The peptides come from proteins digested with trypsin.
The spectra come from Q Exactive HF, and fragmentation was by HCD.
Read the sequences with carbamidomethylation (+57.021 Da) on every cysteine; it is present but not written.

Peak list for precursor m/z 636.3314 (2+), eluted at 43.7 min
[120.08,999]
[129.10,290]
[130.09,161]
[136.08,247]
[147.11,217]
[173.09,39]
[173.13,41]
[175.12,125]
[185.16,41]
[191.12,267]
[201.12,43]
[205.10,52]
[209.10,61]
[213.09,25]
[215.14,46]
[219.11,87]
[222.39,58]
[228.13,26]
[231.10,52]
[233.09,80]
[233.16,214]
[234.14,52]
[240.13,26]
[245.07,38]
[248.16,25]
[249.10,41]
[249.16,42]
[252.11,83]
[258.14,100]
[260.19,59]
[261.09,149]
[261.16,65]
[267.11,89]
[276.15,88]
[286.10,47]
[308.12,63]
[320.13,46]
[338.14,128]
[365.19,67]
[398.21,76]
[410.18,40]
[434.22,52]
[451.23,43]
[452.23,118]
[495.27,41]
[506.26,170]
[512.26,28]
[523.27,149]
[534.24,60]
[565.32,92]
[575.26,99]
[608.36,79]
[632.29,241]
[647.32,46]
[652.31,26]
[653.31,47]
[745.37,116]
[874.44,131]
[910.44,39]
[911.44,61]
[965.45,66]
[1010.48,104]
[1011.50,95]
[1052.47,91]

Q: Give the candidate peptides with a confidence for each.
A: FLHNLIEEEK 99%

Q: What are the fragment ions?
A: 120.08 = F immonium, 129.10 = y1-H2O, 147.11 = y1, 233.16 = a2, 506.26 = y8++, 130.09 = y1-NH3, 874.44 = y7, 258.14 = y2-H2O, 1011.50 = y8, 276.15 = y2, 398.21 = b3, 365.19 = int LHN, 261.16 = b2, 534.24 = y4, 647.32 = y5, 512.26 = b4
Looks chimeric with: AFSGYLGPDESK/2 at m/z 635.80, with 219.11 = b2, 234.14 = y2, 575.26 = y5, 632.29 = y6, 745.37 = y7, 965.45 = y9, 1052.47 = y10